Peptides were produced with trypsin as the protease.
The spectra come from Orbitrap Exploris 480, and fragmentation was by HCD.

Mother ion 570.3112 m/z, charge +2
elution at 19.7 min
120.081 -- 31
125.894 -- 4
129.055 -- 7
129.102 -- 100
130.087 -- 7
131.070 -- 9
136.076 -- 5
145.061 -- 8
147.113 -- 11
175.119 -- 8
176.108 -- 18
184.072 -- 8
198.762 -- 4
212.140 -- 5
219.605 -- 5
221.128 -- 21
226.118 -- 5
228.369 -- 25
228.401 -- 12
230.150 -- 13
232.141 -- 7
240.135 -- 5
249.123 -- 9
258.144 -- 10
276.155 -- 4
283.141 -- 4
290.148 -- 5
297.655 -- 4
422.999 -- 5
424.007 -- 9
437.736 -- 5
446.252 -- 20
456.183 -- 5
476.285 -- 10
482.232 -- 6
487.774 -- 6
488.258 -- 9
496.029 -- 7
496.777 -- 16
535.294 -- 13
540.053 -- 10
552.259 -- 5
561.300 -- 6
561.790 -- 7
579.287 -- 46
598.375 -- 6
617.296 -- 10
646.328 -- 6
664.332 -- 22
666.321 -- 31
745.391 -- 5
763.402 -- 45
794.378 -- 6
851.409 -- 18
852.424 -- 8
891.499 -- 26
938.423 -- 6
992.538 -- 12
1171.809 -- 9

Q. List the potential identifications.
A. FTKVEMKEK
Confidence: confident

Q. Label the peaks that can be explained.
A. 120.081 [imm. F]; 129.102 [y1-H2O+]; 130.087 [y1-NH3+]; 147.113 [y1+]; 212.140 [internal-TK-H2O]; 221.128 [a2+]; 230.150 [internal-TK]; 249.123 [b2+]; 258.144 [y2-H2O+]; 276.155 [y2+]; 437.736 [y7-NH3++]; 446.252 [y7++]; 476.285 [b4+]; 487.774 [y8-H2O++]; 488.258 [b8-H2O++]; 496.777 [y8++]; 535.294 [y4+]; 561.300 [p-H2O++]; 561.790 [p-NH3++]; 646.328 [y5-H2O+]; 664.332 [y5+]; 745.391 [y6-H2O+]; 763.402 [y6+]; 891.499 [y7+]; 992.538 [y8+]

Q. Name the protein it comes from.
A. LINE-1 retrotransposable element ORF1 protein (L1RE1, Q9UN81, Homo sapiens), residues 221 to 229.

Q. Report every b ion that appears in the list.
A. b2 and b4.